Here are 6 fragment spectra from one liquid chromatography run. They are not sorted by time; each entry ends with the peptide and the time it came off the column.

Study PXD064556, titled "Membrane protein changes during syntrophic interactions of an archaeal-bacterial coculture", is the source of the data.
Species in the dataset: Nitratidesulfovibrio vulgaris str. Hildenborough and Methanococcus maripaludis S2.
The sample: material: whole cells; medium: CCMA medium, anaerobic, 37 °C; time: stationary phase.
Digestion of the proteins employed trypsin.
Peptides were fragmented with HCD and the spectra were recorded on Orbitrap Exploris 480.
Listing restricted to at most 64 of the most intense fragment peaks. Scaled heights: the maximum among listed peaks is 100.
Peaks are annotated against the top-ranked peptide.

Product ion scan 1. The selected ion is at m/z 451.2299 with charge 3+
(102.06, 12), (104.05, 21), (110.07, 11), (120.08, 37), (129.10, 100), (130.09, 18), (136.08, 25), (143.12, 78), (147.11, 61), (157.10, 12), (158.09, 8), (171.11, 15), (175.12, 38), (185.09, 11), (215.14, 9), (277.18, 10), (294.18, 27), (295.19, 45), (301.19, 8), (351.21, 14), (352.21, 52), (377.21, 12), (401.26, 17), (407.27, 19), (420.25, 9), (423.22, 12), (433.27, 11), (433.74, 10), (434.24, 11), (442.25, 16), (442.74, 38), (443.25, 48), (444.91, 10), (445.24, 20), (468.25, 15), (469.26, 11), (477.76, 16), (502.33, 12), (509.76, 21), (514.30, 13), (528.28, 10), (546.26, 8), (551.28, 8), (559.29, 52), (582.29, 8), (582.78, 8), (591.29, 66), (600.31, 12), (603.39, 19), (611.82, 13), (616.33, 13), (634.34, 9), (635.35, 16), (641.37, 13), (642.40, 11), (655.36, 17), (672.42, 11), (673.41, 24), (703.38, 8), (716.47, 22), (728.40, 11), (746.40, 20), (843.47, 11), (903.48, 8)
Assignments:
- Imm-M, 104.05
- y1-H2O, 129.10
- y1-NH3, 130.09
- Imm-Y, 136.08
- a2, 143.12
- y1, 147.11
- b2, 171.11
- y3, 301.19
- y9-CH4SO(2+), 477.76
- y9(2+), 509.76
- y5, 514.30
- y10-CH4SO(2+), 559.29
- y10-H2O(2+), 582.29
- y10-NH3(2+), 582.78
- y10(2+), 591.29
- y6, 642.40
- y8, 903.48
ID: AVYDNM[+15.9949]KVNGPK [very strong]
Elution time: 9.8 minutes

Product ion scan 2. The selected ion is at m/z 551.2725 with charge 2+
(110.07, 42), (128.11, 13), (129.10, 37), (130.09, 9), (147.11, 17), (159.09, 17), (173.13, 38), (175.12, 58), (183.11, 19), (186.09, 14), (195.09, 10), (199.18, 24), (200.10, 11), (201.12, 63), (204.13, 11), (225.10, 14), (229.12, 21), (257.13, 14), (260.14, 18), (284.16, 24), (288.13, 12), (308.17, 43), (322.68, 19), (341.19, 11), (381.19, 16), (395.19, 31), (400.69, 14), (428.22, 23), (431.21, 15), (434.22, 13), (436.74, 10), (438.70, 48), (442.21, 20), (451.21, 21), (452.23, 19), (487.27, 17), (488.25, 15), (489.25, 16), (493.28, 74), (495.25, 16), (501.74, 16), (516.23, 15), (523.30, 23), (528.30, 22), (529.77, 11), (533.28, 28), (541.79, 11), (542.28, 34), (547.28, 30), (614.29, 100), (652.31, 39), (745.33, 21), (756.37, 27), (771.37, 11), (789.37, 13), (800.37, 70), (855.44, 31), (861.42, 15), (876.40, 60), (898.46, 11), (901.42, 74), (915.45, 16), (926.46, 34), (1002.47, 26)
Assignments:
- Imm-H, 110.07
- y1-H2O, 129.10
- y1-NH3, 130.09
- y1, 147.11
- Imm-W, 159.09
- a2, 173.13
- b2-H2O, 183.11
- b2, 201.12
- y2, 204.13
- b3-H2O, 284.16
- y3, 341.19
- y7(2+), 400.69
- y4, 428.22
- y8-H2O(2+), 442.21
- y8(2+), 451.21
- b4, 488.25
- y9(2+), 501.74
- y6, 614.29
- y7, 800.37
- y8, 901.42
- y9, 1002.47
ID: VTTWGESHGK [very strong]
Elution time: 9.6 minutes

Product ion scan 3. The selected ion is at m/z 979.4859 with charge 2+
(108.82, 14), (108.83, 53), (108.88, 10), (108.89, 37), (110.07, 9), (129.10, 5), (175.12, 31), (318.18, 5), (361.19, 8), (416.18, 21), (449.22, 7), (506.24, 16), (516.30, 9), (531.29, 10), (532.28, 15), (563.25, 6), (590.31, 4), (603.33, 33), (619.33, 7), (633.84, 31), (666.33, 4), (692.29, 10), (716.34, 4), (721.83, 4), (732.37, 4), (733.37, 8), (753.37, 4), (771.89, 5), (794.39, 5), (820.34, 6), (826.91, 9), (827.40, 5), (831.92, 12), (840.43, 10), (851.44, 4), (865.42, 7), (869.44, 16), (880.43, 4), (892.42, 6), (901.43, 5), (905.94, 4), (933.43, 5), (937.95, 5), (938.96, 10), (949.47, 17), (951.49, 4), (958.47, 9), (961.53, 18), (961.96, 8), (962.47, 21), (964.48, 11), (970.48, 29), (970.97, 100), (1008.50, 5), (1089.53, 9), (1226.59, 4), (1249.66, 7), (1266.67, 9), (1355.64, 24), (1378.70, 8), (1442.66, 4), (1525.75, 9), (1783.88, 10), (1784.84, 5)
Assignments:
- Imm-H, 110.07
- y1, 175.12
- b3, 416.18
- y4, 516.30
- b4, 563.25
- y5, 603.33
- y11(2+), 633.84
- b5, 692.29
- b12(2+), 721.83
- y6, 732.37
- y13(2+), 771.89
- b7, 820.34
- b14(2+), 826.91
- y14-NH3(2+), 831.92
- y14(2+), 840.43
- y7, 869.44
- b15(2+), 892.42
- y15(2+), 905.94
- b8, 933.43
- precursor-H2O(2+), 970.48
- precursor-NH3(2+), 970.97
- y8-NH3, 1008.50
- b9, 1089.53
- b10, 1226.59
- y11-NH3, 1249.66
- y11, 1266.67
- b11, 1355.64
- y12-NH3, 1378.70
- b12, 1442.66
- y13-NH3, 1525.75
- b15, 1783.88
ID: FMHFEGAIRHESPLMR [very strong]
Elution time: 23.4 minutes

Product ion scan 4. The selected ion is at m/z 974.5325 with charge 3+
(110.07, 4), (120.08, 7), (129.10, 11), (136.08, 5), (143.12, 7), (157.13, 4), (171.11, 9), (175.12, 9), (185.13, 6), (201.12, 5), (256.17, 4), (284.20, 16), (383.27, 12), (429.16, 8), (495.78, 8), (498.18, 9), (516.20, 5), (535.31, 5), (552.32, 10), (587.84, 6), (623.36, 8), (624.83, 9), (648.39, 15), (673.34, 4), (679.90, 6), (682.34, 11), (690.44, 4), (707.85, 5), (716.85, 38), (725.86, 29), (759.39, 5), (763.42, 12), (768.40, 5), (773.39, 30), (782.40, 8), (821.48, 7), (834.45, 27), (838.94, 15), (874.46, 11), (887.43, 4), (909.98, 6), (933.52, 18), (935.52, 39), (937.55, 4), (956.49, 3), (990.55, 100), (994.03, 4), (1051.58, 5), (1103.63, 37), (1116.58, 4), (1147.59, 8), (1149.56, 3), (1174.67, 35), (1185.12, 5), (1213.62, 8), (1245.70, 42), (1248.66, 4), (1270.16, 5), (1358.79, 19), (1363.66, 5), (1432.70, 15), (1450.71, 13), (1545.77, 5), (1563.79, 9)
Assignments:
- Imm-H, 110.07
- a2, 143.12
- internal IA-CO, 157.13
- b2, 171.11
- y1, 175.12
- internal IA, 185.13
- internal SI, 201.12
- internal IAA, 256.17
- b3, 284.20
- b4, 383.27
- internal PDTD, 429.16
- y9(2+), 495.78
- internal PDTDS, 516.20
- y4, 535.31
- y10(2+), 552.32
- y11(2+), 587.84
- y12(2+), 623.36
- b12(2+), 624.83
- y5, 648.39
- b13-H2O(2+), 673.34
- y13(2+), 679.90
- b13(2+), 682.34
- b14-H2O(2+), 716.85
- b14(2+), 725.86
- y6, 763.42
- b15-H2O(2+), 773.39
- b15(2+), 782.40
- b8, 821.48
- y7, 834.45
- b16(2+), 838.94
- b17(2+), 874.46
- b18(2+), 909.98
- y8, 933.52
- b9, 935.52
- y9, 990.55
- y19(2+), 994.03
- y10, 1103.63
- y21(2+), 1116.58
- b11, 1147.59
- y11, 1174.67
- y22(2+), 1185.12
- y23(2+), 1213.62
- y12, 1245.70
- b12, 1248.66
- y24(2+), 1270.16
- y13, 1358.79
- b13, 1363.66
- b14-H2O, 1432.70
- b14, 1450.71
- b15-H2O, 1545.77
- b15, 1563.79
ID: AVLVLGHMNPDTDSIIAAIGVADLMTKR [very strong]
Elution time: 47.8 minutes

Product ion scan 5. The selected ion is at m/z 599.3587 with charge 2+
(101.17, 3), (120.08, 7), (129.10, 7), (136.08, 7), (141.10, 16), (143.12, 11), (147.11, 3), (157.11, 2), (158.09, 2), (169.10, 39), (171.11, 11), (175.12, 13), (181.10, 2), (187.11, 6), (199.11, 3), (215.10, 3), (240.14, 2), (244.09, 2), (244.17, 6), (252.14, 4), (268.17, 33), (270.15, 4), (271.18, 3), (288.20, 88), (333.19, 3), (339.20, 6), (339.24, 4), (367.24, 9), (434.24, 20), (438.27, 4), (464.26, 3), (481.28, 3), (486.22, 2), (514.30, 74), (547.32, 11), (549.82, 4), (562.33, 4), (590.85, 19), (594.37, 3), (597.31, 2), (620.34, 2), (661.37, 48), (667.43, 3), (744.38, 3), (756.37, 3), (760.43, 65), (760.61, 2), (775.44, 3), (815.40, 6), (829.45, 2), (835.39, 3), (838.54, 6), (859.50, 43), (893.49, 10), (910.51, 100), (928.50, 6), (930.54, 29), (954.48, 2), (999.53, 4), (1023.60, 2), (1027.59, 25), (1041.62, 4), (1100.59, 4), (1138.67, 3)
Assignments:
- internal AP-CO, 141.10
- a2, 143.12
- y1-H2O, 157.11
- y1-NH3, 158.09
- internal AP, 169.10
- b2, 171.11
- y1, 175.12
- internal APA, 240.14
- b3, 268.17
- y3, 333.19
- internal PAVV, 367.24
- y4, 434.24
- b5, 438.27
- internal PAVVN, 481.28
- y10(2+), 514.30
- y5, 547.32
- y11(2+), 549.82
- precursor-NH3(2+), 590.85
- y6, 661.37
- y7, 760.43
- y8, 859.50
- y9, 930.54
- y10, 1027.59
ID: VAPAVVNITSAR [very strong]
Elution time: 21.5 minutes

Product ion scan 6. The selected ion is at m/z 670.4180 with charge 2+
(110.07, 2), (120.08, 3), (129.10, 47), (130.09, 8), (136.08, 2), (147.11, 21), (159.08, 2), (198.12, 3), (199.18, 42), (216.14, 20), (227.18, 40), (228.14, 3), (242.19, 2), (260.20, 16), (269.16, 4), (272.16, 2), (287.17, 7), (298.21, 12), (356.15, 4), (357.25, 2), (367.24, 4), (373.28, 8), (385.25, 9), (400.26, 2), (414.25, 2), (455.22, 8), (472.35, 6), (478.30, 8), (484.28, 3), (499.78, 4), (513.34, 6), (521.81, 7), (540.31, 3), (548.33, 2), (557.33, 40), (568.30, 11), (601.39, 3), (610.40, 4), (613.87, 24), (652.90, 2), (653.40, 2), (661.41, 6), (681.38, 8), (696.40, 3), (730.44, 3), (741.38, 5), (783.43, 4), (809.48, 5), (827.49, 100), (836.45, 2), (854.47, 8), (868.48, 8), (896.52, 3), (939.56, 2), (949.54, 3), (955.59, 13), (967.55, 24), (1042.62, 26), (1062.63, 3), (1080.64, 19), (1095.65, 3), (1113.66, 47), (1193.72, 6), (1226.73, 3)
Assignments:
- y1-H2O, 129.10
- y1-NH3, 130.09
- y1, 147.11
- internal AS, 159.08
- internal SK-H2O, 198.12
- a2, 199.18
- internal SK, 216.14
- b2, 227.18
- y2-H2O, 242.19
- y2, 260.20
- internal ASK-H2O, 269.16
- internal LAS, 272.16
- internal ASK, 287.17
- b3, 298.21
- internal PEE, 356.15
- a4, 357.25
- b4-H2O, 367.24
- y3, 373.28
- b4, 385.25
- internal LASK, 400.26
- y7(2+), 414.25
- internal PEEV, 455.22
- y4, 472.35
- y8(2+), 478.30
- b9(2+), 484.28
- b5, 513.34
- y9(2+), 521.81
- y10-H2O(2+), 548.33
- y10(2+), 557.33
- internal PEEVL, 568.30
- y5, 601.39
- b6, 610.40
- y11(2+), 613.87
- precursor-H2O(2+), 661.41
- internal PEEVLL, 681.38
- y6, 730.44
- y7-H2O, 809.48
- y7, 827.49
- b8, 868.48
- a9, 939.56
- b9-H2O, 949.54
- y8, 955.59
- b9, 967.55
- y9, 1042.62
- b10-H2O, 1062.63
- b10, 1080.64
- y10-H2O, 1095.65
- y10, 1113.66
- b11, 1193.72
- y11, 1226.73
ID: LLASKPEEVLLK [very strong]
Elution time: 23.0 minutes